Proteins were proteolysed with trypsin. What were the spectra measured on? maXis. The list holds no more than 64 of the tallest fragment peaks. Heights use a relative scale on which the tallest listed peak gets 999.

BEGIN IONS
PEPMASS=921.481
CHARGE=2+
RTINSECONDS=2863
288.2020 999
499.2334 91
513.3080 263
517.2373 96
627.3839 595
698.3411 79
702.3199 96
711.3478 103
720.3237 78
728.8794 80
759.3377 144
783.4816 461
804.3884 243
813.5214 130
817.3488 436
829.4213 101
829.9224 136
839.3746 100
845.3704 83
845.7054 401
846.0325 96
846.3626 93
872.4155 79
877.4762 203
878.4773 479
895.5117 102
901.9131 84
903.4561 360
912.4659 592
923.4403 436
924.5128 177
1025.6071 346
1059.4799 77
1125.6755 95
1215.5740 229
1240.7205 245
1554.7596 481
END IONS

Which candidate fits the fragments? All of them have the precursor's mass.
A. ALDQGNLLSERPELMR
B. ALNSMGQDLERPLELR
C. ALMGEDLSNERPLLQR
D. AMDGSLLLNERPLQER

Answer: B

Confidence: 99%
Annotated peaks:
288.2020 y2
627.3839 y5
783.4816 y6
1025.6071 y8
513.3080 y8^2
728.8794 y12^2
829.4213 y14^2
517.2373 b5
702.3199 b7
817.3488 b8
1059.4799 b10
1215.5740 b11
1554.7596 b14
499.2334 b5-H2O
912.4659 p-H2O^2
829.9224 y14^2+i